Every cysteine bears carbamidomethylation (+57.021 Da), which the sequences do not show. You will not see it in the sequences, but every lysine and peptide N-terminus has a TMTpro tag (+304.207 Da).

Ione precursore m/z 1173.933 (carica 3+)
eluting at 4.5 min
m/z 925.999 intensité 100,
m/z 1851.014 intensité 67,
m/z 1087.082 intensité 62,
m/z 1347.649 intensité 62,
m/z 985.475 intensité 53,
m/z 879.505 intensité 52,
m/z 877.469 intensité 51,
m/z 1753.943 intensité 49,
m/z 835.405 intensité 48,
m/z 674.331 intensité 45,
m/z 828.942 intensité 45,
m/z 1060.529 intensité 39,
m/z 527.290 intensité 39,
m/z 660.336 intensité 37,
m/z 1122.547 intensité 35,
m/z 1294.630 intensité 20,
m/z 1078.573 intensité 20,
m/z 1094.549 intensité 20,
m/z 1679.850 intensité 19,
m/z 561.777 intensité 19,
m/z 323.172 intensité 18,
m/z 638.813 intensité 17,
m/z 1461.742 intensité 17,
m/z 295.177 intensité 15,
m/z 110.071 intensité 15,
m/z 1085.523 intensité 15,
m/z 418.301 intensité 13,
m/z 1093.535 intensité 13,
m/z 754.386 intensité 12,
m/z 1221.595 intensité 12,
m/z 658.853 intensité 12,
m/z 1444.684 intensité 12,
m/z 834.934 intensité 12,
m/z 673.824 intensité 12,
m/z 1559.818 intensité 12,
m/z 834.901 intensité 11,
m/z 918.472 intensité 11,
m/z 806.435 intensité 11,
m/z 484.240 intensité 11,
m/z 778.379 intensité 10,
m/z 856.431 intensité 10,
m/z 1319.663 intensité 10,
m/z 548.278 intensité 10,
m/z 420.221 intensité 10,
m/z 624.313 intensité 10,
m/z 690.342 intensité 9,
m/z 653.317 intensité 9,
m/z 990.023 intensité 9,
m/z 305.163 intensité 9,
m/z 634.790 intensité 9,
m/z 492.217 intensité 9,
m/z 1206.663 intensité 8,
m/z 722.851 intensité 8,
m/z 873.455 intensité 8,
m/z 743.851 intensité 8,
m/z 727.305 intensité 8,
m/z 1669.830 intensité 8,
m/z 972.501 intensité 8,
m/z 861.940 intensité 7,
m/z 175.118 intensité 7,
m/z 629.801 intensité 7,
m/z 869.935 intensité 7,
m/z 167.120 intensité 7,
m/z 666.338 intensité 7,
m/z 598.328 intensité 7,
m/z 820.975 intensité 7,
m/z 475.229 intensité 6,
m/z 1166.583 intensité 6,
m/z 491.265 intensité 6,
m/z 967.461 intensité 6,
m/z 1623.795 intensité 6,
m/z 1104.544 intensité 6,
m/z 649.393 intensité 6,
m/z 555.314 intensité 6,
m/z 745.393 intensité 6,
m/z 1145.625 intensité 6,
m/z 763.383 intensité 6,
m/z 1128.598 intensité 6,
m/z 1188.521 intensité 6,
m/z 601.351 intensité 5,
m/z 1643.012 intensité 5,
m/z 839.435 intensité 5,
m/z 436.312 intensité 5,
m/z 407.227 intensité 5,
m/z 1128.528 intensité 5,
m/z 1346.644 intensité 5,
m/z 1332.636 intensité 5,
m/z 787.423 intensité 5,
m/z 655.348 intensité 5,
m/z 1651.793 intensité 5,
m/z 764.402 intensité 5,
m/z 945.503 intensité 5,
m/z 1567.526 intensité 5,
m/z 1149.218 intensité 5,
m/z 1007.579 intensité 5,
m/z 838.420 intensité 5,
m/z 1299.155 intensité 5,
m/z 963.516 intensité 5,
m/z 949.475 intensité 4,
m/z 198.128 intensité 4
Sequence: YSEATEHPGAPPQPPPPQQQAQPALAPPSAR (near certain, 99%)
Modified residues: only the fixed ones | Formula: C150[13C]7H240N42[15N]2O48 | Calculated monoisotopic mass: 3518.7867 Da | Backbone bonds with an ion: 20 of 30 | Protein: Microtubule-associated protein 6 (MAP6, Q96JE9) | Residues: 33-63 | Order taken from the database: Y1-S2, E3-T5, P8-G9, P17-Q18, P23-L25, P27-A30
Labelled peaks:
ion	m/z
y(18)²⁺	926.00
y(18)	1851.01
y(21)²⁺	1087.08
b(10)	1347.65
b(6)	985.48
y(9)	879.51
y(17)²⁺	877.47
y(17)	1753.94
b(13)²⁺	835.41
b(10)²⁺	674.33
y(16)²⁺	828.94
y(5)	527.29
b(7)	1122.55
y(21)-NH3²⁺	1078.57
a(7)	1094.55
b(7)²⁺	561.78
int. PPQ	323.17
b(9)²⁺	638.81
b(25)²⁺	1461.74
immonium H	110.07
b(18)²⁺	1093.54
b(20)²⁺	1221.60
y(13)-H2O²⁺	658.85
b(11)	1444.68
y(15)	1559.82
b(5)	856.43
a(10)	1319.66
int. PPQP	420.22
y(19)²⁺	990.02
y(12)	1206.66
b(11)²⁺	722.85
b(13)	1669.83
y(1)	175.12
b(9)-H2O²⁺	629.80
b(3)-H2O	666.34
y(6)	598.33
b(6)-H2O	967.46
b(7)-H2O	1104.54
b(2)	555.31
b(13)-H2O	1651.79
y(10)	1007.58
b(5)-H2O	838.42

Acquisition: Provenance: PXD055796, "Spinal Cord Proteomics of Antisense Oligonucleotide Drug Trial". Sample source (organism): Homo sapiens. Conditions of this sample: run type: fraction series; material: spinal cord tissue; extract: high-pH reversed-phase peptide fraction; fraction: 57. The digesting enzyme was trypsin. Instrument used: Orbitrap Astral. Fragmentation used: HCD.